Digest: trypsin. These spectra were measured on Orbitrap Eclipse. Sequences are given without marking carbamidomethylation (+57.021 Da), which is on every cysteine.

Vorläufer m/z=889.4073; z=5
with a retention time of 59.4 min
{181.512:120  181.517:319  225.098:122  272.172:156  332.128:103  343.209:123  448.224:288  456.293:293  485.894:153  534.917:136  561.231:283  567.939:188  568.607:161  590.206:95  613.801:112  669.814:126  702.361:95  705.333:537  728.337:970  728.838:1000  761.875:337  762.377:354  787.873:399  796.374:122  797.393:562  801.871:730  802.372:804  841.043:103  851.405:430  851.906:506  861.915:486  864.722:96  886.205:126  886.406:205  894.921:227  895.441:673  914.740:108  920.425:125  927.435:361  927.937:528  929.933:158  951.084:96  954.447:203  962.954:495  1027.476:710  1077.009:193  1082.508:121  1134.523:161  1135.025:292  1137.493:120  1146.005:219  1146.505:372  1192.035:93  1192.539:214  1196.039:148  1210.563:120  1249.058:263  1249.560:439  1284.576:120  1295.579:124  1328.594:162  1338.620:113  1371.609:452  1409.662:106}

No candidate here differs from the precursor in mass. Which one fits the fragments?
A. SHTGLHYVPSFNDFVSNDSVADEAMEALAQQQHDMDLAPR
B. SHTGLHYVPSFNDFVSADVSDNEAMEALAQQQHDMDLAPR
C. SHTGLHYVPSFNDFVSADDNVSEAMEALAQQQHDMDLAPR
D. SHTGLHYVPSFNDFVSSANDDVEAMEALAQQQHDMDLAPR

Candidate D.

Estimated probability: 99%
Ion assignments:
272.172: y2
343.209: y3
456.293: y4
702.361: y6
954.447: y8
1082.508: y9
1210.563: y10
1338.620: y11
669.814: y11^2+
1409.662: y12
705.333: y12^2+
761.875: y13^2+
797.393: y14^2+
861.915: y15^2+
927.435: y16^2+
962.954: y17^2+
1027.476: y18^2+
1077.009: y19^2+
1134.523: y20^2+
1192.035: y21^2+
1249.058: y22^2+
1284.576: y23^2+
1371.609: y25^2+
914.740: y25^3+
225.098: b2
796.374: b7
895.441: b8
448.224: b8^2+
613.801: b11^2+
728.337: b13^2+
485.894: b13^3+
801.871: b14^2+
534.917: b14^3+
851.405: b15^2+
567.939: b15^3+
894.921: b16^2+
1146.005: b21^2+
1295.579: b24^2+
886.406: b16-NH3^2+
1137.493: b21-NH3^2+
332.128: int EAM
561.231: int PSFND
728.838: b13^2+ 13C
762.377: y13^2+ 13C
802.372: b14^2+ 13C
851.906: b15^2+ 13C
927.937: y16^2+ 13C
1135.025: y20^2+ 13C
1146.505: b21^2+ 13C
1192.539: y21^2+ 13C
1249.560: y22^2+ 13C